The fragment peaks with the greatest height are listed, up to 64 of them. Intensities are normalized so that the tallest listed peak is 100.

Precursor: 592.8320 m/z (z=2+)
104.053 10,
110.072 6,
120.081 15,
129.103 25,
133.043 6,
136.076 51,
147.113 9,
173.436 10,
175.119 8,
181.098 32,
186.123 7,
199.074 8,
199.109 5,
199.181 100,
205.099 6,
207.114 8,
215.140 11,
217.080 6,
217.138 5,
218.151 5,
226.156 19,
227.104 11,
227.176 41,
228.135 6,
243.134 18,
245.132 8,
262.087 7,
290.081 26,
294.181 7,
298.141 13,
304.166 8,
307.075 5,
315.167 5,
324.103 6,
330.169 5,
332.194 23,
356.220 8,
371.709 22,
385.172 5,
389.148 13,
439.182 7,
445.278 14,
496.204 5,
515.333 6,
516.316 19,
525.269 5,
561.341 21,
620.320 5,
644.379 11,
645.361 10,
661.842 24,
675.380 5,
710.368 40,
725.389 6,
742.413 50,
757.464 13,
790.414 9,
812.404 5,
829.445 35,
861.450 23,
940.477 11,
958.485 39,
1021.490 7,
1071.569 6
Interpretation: LLESPEALNAK (prob. 99%)
Modifications: none | Calculated mass: 1183.6449 Da | Error: +3.9 ppm | Share of listed intensity explained: 54% | Precursor neutral mass: 1183.649 Da | Specificity: one end was not made by the enzyme | Residues the ladder does not order: none
Fragment annotation: y1+ +K (147.113); y2+ +A (218.151); y3+ +N (332.194); y4+ +L (445.278); y5+ +A (516.316); y6+ +E (645.361); y7+ +P (742.413); y7++ (371.709); y8+ +S (829.445); y9+ +E (958.485); y10+ +L (1071.569); b2+ +LL (227.176); b3+ +E (356.220); y1-H2O+ (129.103); y3-NH3+ (315.167); y7-NH3+ (725.389); y9-H2O+ (940.477); a2+ (199.181); int. ES-H2O (199.074); int. PE-CO (199.109); int. LE-CO (215.140); int. ES (217.080); int. PE (227.104); int. LN (228.135); int. LE (243.134); int. PEA (298.141); int. LES (330.169); int. SPEA (385.172); int. PEALN (525.269)

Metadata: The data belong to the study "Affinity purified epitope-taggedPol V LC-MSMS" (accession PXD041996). The sample was prepared from Arabidopsis thaliana. Anti-FLAG affinity purification of Pol V from T87 cells, anion exchange, filter-aided urea/IAA processing, trypsin digestion; C18 nanoLC 60 min gradient, Q Exactive data-dependent top 10 HCD. Sample conditions: strain: T87 cell line; material: cultured cells; genotype: stably expressing 3xFLAG-10xHis-NRPE1 and GFP; extract: anti-FLAG affinity purified Pol V complex; medium: JPL3 medium. Peptides were produced with trypsin as the protease. Mass spectrometer Q Exactive, fragmentation HCD.